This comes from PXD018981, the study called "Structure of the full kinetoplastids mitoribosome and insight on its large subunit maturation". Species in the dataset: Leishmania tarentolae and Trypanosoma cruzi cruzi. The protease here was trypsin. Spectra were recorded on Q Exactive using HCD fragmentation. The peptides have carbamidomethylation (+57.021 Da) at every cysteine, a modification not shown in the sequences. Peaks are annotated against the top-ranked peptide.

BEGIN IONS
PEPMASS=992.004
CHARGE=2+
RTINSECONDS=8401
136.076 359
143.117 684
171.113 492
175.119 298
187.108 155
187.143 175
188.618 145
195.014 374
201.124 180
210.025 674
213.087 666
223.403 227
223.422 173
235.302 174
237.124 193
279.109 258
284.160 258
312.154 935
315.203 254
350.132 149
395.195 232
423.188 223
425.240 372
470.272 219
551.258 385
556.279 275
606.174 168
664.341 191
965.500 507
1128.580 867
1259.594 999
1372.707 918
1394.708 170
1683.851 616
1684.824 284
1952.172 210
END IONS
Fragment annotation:
- 175.12: y1 +R
- 551.26: y5
- 664.34: y6 +I
- 965.50: y9 +TSL
- 1128.58: y10 +Y
- 1259.59: y11 +M
- 1372.71: y12 +L
- 1683.85: y15 +PDV
- 171.11: b2 +GI
- 556.28: y10-17^2+
- 143.12: a2
- 201.12: SL internal
- 213.09: PD internal
- 312.15: PDV internal
- 425.24: PDVL internal
- 136.08: imm Y
Best hit: GIEPDVLMYTSLISTMGR [high]
Modified residues: none
Formula: C86H143N21O28S2
Calculated mass: 1981.9853 Da
Share of listed intensity explained: 65%
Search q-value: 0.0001
Protein: Uncharacterized protein (LtaPh_2315100, A0A640KIB6)
Location: 97-114
Protein's organism: Leishmania tarentolae
Order not fixed by the main ion series: G1-I2, P4-V6, T10-L12, S14-G17